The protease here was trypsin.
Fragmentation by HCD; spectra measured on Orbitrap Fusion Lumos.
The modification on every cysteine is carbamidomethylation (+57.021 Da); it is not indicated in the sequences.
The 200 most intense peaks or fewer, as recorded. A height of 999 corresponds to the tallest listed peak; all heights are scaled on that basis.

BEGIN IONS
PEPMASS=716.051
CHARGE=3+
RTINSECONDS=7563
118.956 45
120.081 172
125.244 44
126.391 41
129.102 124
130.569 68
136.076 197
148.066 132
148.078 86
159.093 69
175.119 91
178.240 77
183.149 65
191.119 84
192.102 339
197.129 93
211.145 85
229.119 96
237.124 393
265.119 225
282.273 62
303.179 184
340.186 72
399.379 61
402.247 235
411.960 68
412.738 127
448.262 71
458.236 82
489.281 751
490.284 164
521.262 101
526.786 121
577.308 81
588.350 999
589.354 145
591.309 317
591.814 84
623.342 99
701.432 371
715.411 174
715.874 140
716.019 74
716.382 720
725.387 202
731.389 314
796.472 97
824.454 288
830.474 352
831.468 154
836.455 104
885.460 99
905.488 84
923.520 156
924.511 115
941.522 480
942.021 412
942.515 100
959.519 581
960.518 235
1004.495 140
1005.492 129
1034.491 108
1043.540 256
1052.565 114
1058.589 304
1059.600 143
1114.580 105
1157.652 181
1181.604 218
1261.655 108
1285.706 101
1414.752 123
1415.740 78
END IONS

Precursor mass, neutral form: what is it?
It is 2145.131 Da, since (m/z − 1.00728) × 3 gives that value.

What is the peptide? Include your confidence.
YTPLEKEQVVEEIVSVAGR (99%)

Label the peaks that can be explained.
175.119 = y1, 303.179 = y3, 402.247 = y4, 489.281 = y5, 588.350 = y6, 701.432 = y7, 830.474 = y8, 959.519 = y9, 1058.589 = y10, 1157.652 = y11, 1285.706 = y12, 1414.752 = y13, 836.455 = y15^2, 941.522 = y17^2, 265.119 = b2, 237.124 = a2, 183.149 = int. PL-CO, 211.145 = int. PL, 229.119 = int. VE, 340.186 = int. PLE, 725.387 = int. PLEKEQ, 136.076 = immonium Y, 490.284 = y5 M+1, 589.354 = y6 M+1, 942.021 = y17^2 M+1, 942.515 = y17^2 M+2, 960.518 = y9 M+1, 1059.600 = y10 M+1

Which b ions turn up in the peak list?
b2.

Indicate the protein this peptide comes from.
Lysine--tRNA ligase (kars-1, Q22099), residues 92 to 110.